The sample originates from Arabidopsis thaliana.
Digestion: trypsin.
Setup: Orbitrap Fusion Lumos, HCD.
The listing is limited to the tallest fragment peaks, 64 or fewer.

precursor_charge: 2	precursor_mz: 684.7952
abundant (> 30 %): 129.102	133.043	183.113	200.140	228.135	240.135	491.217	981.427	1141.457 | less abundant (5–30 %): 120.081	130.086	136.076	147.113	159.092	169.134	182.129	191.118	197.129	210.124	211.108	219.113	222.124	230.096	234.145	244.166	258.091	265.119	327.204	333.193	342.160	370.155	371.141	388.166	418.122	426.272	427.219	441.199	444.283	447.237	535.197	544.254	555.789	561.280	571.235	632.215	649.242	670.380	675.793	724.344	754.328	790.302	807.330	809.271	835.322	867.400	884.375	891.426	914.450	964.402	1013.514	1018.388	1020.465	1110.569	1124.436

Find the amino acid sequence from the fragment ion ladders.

The neutral mass is 1367.576 Da for the 2+ precursor at m/z 684.7952.

Reading from the C-terminal end, the y series starts at water plus a proton (19.018):
y1 147.113: +128.095 = K
y2 333.193: +186.080 = W
y3 447.237: +114.044 = N
y4 561.280: +114.043 = N
y5 724.344: +163.064 = Y
y6 884.375: +160.031 = C(+57.02)
y7 981.427: +97.052 = P
y8 1141.457: +160.030 = C(+57.02)
What remains between the final y ion and the whole peptide (MH+)? 227.13 = perhaps A + R, or L/I + N, or Q + V (order unknown)

From the N-terminus, the b series, with one proton (1.007) as its origin:
b2 228.135: +227.128 = perhaps A + R, or L/I + N, or Q + V (order unknown)
b3 388.166: +160.031 = C(+57.02)

The steps fix [227.128]C[Carbamidomethyl]PC[Carbamidomethyl]YNNWK, where a mass stands for residues that they leave open.

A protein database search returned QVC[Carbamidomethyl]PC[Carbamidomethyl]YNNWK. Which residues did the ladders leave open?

227.128 Da is QV, whose residues add up to 227.127.
Total: 1367.575 Da calculated, 1367.576 Da from the precursor.

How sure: 99%
Peak assignments: y1-H2O at 129.102, y1-NH3 at 130.086, immonium C(cam) at 133.043, immonium Y at 136.076, y1 at 147.113, immonium W at 159.092, a2 at 200.140, b2-H2O at 210.124, b2-NH3 at 211.108, b2 at 228.135, int. C[Carbamidomethyl]P-CO at 230.096, int. C[Carbamidomethyl]P at 258.091, y2 at 333.193, b3-H2O at 370.155, b3-NH3 at 371.141, b3 at 388.166, int. C[Carbamidomethyl]PC[Carbamidomethyl] at 418.122, y3 at 447.237, y7++ at 491.217, int. PC[Carbamidomethyl]YN at 535.197, y4-NH3 at 544.254, y4 at 561.280, y8++ at 571.235, int. PC[Carbamidomethyl]YNN at 649.242, precursor-H2O++ at 675.793, y5 at 724.344, b6-H2O at 790.302, int. PC[Carbamidomethyl]YNNW at 835.322, y6 at 884.375, y7-NH3 at 964.402, y7 at 981.427, b8-H2O at 1018.388, y8-NH3 at 1124.436, y8 at 1141.457